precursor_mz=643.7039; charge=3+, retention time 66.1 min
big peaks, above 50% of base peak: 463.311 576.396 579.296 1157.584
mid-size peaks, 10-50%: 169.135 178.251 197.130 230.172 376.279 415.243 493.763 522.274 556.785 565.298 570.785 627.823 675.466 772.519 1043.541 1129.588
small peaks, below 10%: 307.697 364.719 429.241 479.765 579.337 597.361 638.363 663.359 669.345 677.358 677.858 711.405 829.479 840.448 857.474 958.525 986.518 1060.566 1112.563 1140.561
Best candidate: [+229.1629]-RVENEEGNPVLSK[+229.1629] - very high, 99%
Molecular formula: C77[13C]8H143N21[15N]2O27
Calculated mass: 1928.0733 Da
Error: +8.6 ppm
Explained intensity: 86%
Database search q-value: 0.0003
From protein: 4-hydroxy-3-methylbut-2-enyl diphosphate reductase (ispH, B8G2Q3)
Protein's organism: Desulfitobacterium hafniense
Specificity: one end was not made by the enzyme
Residues whose order the peaks leave open: R1-E3
Fragment ions:
internal-PV-CO: 169.135
internal-PV: 197.130
intact tag: 230.172
b3++: 307.697
b4++: 364.719
y1: 376.279
b5++: 429.241
y2: 463.311
b6++: 493.763
b7++: 522.274
b8-NH3++: 570.785
y3: 576.396
b8++: 579.296
b3-NH3: 597.361
b9++: 627.823
y4: 675.466
b10++: 677.358
b10++ isotope: 677.858
b4-NH3: 711.405
y5: 772.519
a5: 829.479
b5-NH3: 840.448
b5: 857.474
a6: 958.525
b6: 986.518
b7: 1043.541
a8: 1129.588
b8-NH3: 1140.561
b8: 1157.584

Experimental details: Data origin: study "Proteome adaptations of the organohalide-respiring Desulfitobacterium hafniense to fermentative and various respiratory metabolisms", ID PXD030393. Organism of origin: Desulfitobacterium hafniense DCB-2. Sample details: strain: DCB-2; material: cells; extract: OFF-Gel peptide fraction; fraction: 03. The sample was digested using trypsin. Mass spectrometer: Orbitrap Fusion Lumos. Fragmentation method: HCD.